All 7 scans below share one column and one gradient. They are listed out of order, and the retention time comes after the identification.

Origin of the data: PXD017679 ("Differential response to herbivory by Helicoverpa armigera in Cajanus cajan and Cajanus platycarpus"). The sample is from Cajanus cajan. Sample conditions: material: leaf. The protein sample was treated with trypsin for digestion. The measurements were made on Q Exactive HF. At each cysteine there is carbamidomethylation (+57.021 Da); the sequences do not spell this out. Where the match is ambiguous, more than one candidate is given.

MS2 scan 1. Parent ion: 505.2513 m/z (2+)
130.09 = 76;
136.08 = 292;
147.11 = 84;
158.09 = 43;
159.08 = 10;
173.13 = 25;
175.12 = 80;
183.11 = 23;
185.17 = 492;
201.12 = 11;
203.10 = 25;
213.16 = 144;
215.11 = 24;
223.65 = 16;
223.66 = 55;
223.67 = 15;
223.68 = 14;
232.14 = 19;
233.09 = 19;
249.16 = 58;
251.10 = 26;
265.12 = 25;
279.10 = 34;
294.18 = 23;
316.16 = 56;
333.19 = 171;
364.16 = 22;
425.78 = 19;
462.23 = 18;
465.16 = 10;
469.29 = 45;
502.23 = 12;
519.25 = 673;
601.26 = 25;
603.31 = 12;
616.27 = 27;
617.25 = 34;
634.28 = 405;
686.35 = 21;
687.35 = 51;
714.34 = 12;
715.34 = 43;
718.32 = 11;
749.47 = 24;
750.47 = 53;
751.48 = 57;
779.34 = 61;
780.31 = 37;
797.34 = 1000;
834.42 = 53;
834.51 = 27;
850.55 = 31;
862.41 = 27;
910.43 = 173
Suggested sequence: VLYDGETGR - firm
Matched peaks: 175.12 (y1 +R), 232.14 (y2 +G), 333.19 (y3 +T), 462.23 (y4 +E), 519.25 (y5 +G), 634.28 (y6 +D), 797.34 (y7 +Y), 910.43 (y8 +L), 213.16 (b2 +VL), 158.09 (y1-17), 215.11 (y2-17), 316.16 (y3-17), 502.23 (y5-17), 616.27 (y6-18), 617.25 (y6-17), 779.34 (y7-18), 780.31 (y7-17), 185.17 (a2), 159.08 (internal TG), 251.10 (internal YD-28), 279.10 (internal YD), 465.16 (internal YDGE), 136.08 (imm(Y))
tR = 34.7 min

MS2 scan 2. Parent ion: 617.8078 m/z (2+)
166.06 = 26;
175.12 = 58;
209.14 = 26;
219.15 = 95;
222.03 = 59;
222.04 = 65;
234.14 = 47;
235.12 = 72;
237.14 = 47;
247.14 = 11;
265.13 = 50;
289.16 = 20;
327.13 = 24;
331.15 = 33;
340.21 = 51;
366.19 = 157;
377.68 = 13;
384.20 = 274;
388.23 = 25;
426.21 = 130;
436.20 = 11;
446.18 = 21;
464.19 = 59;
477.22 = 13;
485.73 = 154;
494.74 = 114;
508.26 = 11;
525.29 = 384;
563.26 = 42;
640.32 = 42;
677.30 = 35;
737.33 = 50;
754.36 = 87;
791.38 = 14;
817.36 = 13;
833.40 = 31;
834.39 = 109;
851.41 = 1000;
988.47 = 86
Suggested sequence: FVHPNDHVNR - firm
Matched peaks: 175.12 (y1 +R), 289.16 (y2 +N), 388.23 (y3 +V), 525.29 (y4 +H), 640.32 (y5 +D), 754.36 (y6 +N), 377.68 (y6(2+)), 851.41 (y7 +P), 426.21 (y7(2+)), 988.47 (y8 +H), 494.74 (y8(2+)), 247.14 (b2 +FV), 384.20 (b3 +H), 508.26 (y4-17), 737.33 (y6-17), 833.40 (y7-18), 834.39 (y7-17), 485.73 (y8-18(2+)), 366.19 (b3-18), 219.15 (a2), 209.14 (internal VH-28), 235.12 (internal HP), 237.14 (internal VH), 327.13 (internal PND), 464.19 (internal HPND), 563.26 (internal PNDHV), 677.30 (internal PNDHVN)
tR = 23.4 min

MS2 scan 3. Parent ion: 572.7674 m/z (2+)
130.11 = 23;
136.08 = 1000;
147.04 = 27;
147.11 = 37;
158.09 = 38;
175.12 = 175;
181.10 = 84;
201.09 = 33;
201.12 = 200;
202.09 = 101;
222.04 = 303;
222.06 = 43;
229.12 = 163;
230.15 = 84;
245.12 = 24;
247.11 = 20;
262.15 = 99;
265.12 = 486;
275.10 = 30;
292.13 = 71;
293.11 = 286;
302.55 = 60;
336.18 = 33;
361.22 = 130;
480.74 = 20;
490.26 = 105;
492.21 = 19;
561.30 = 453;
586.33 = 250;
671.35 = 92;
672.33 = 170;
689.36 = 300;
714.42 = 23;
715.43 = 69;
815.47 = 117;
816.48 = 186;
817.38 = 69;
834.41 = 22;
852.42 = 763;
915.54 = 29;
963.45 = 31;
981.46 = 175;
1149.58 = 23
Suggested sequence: YEYQAEVSR - firm
Matched peaks: 175.12 (y1 +R), 262.15 (y2 +S), 361.22 (y3 +V), 490.26 (y4 +E), 561.30 (y5 +A), 689.36 (y6 +Q), 852.42 (y7 +Y), 981.46 (y8 +E), 293.11 (b2 +YE), 158.09 (y1-17), 245.12 (y2-17), 671.35 (y6-18), 672.33 (y6-17), 336.18 (y6-18(2+)), 834.41 (y7-18), 963.45 (y8-18), 275.10 (b2-18), 265.12 (a2), 201.09 (internal AE), 201.12 (internal EV-28), 229.12 (internal EV), 292.13 (internal YQ), 492.21 (internal EYQA), 136.08 (imm(Y))
tR = 36.4 min

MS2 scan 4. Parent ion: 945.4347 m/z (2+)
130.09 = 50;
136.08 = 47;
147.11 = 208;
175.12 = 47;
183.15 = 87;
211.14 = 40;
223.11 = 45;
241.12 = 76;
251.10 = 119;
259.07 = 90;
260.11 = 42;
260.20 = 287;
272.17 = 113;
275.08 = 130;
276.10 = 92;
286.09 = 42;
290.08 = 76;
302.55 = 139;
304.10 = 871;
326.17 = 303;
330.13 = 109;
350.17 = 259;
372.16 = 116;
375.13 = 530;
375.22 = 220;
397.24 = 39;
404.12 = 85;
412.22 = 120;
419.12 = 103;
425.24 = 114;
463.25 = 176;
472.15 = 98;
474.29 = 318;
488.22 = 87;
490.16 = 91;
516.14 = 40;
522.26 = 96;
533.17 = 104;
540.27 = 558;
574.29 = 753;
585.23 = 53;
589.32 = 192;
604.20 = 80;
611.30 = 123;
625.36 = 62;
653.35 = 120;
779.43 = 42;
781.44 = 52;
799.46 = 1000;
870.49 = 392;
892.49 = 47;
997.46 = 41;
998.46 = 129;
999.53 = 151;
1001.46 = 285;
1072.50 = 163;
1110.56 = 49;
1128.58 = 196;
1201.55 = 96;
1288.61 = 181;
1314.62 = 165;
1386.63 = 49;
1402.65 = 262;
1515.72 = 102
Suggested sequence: DGMALNCEEAPLDVDIK - firm
Matched peaks: 147.11 (y1 +K), 260.20 (y2 +I), 375.22 (y3 +D), 474.29 (y4 +V), 589.32 (y5 +D), 799.46 (y7 +PL), 870.49 (y8 +A), 999.53 (y9 +E), 1128.58 (y10 +E), 1288.61 (y11 +C), 1402.65 (y12 +N), 304.10 (b3 +DGM), 375.13 (b4 +A), 488.22 (b5 +L), 130.09 (y1-17), 781.44 (y7-18), 1110.56 (y10-18), 286.09 (b3-18), 585.23 (b6-17), 276.10 (a3), 183.15 (internal PL-28), 211.14 (internal PL), 260.11 (internal GMA), 275.08 (internal NC), 290.08 (internal CE), 326.17 (internal PLD), 330.13 (internal EEA), 404.12 (internal NCE), 419.12 (internal CEE), 425.24 (internal PLDV), 490.16 (internal CEEA), 533.17 (internal NCEE), 540.27 (internal PLDVD), 653.35 (internal PLDVDI)
tR = 80.1 min

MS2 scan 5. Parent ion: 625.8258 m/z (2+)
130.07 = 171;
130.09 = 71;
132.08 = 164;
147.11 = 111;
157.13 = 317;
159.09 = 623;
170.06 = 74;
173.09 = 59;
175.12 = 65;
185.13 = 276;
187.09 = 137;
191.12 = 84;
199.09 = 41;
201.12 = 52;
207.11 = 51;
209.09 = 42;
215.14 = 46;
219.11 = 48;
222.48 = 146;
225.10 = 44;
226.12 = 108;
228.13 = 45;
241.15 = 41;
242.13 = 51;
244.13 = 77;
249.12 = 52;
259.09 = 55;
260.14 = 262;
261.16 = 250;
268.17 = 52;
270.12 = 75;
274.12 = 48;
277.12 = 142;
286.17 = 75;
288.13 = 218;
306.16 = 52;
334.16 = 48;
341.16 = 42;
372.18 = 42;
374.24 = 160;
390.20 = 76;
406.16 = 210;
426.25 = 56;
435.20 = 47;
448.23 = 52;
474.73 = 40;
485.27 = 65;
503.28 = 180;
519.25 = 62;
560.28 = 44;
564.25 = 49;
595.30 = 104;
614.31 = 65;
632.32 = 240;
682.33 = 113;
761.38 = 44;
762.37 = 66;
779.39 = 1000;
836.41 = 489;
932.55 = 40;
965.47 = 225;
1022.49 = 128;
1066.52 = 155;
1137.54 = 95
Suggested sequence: LATWFEELNK - firm
Matched peaks: 147.11 (y1 +K), 261.16 (y2 +N), 374.24 (y3 +L), 503.28 (y4 +E), 632.32 (y5 +E), 779.39 (y6 +F), 390.20 (y6(2+)), 965.47 (y7 +W), 1066.52 (y8 +T), 185.13 (b2 +LA), 286.17 (b3 +T), 130.09 (y1-17), 244.13 (y2-17), 485.27 (y4-18), 614.31 (y5-18), 761.38 (y6-18), 762.37 (y6-17), 474.73 (y7-17(2+)), 560.28 (y9-18(2+)), 268.17 (b3-18), 157.13 (a2), 173.09 (internal AT), 228.13 (internal LN), 249.12 (internal FE-28), 259.09 (internal EE), 260.14 (internal TW-28), 270.12 (internal TW-18), 277.12 (internal FE), 288.13 (internal TW), 306.16 (internal WF-28), 334.16 (internal WF), 372.18 (internal EEL), 406.16 (internal FEE), 435.20 (internal TWF), 519.25 (internal FEEL), 564.25 (internal TWFE), 159.09 (imm(W))
tR = 83.5 min

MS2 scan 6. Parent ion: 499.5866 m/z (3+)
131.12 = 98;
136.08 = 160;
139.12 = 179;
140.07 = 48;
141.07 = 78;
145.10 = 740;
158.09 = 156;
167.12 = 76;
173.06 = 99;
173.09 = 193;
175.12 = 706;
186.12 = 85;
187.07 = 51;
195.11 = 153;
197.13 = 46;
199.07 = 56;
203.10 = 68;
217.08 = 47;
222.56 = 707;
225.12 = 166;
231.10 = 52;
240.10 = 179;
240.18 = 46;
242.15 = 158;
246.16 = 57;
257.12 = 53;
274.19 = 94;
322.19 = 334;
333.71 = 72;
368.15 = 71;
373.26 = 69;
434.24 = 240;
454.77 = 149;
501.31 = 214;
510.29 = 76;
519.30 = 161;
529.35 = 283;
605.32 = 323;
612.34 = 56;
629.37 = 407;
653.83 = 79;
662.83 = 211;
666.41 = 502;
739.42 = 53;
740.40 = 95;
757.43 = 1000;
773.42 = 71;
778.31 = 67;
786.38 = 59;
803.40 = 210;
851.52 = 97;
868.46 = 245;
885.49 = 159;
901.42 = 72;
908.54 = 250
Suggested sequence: TADGDEGGKHQLIR - firm
Matched peaks: 175.12 (y1 +R), 529.35 (y4 +QLI), 666.41 (y5 +H), 333.71 (y5(2+)), 851.52 (y7 +GK), 908.54 (y8 +G), 454.77 (y8(2+)), 519.30 (y9(2+) +E), 605.32 (y11(2+) +GD), 662.83 (y12(2+) +D), 173.09 (b2 +TA), 158.09 (y1-17), 510.29 (y9-18(2+)), 653.83 (y12-18(2+)), 145.10 (a2)
tR = 25.4 min

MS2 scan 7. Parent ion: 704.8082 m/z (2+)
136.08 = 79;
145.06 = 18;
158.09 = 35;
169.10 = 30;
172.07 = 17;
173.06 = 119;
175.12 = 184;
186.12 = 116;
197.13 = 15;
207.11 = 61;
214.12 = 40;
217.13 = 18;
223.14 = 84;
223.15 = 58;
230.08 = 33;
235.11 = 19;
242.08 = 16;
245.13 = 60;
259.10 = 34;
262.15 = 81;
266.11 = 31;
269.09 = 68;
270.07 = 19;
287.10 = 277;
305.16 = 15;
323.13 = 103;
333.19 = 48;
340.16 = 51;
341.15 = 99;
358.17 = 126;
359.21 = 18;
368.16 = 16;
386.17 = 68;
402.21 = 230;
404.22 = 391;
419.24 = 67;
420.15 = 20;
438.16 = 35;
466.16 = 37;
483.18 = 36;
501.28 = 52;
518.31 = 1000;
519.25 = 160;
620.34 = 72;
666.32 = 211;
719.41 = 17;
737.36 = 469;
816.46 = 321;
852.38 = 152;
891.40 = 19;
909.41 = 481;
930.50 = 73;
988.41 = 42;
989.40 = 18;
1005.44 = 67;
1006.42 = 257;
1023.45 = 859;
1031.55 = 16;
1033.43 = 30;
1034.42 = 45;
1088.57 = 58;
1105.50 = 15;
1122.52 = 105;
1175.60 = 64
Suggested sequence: GDNVNGDAFDAASR - firm
Matched peaks: 175.12 (y1 +R), 262.15 (y2 +S), 333.19 (y3 +A), 404.22 (y4 +A), 519.25 (y5 +D), 666.32 (y6 +F), 737.36 (y7 +A), 852.38 (y8 +D), 909.41 (y9 +G), 1023.45 (y10 +N), 1122.52 (y11 +V), 173.06 (b2 +GD), 287.10 (b3 +N), 386.17 (b4 +V), 158.09 (y1-17), 245.13 (y2-17), 891.40 (y9-18), 1005.44 (y10-18), 1006.42 (y10-17), 1105.50 (y11-17), 269.09 (b3-18), 270.07 (b3-17), 368.16 (b4-18), 483.18 (b5-17), 145.06 (a2), 259.10 (a3), 358.17 (a4), 172.07 (internal NG), 186.12 (internal NV-28), 214.12 (internal NV), 230.08 (internal DN)
Further peaks fit a co-eluting peptide: YASGTNPVTGVSTR, 2+, precursor 705.35. Ions: 235.11 (b2), 620.34 (y6), 719.41 (y7), 816.46 (y8), 930.50 (y9), 1031.55 (y10), 1088.57 (y11), 1175.60 (y12)
tR = 41.0 min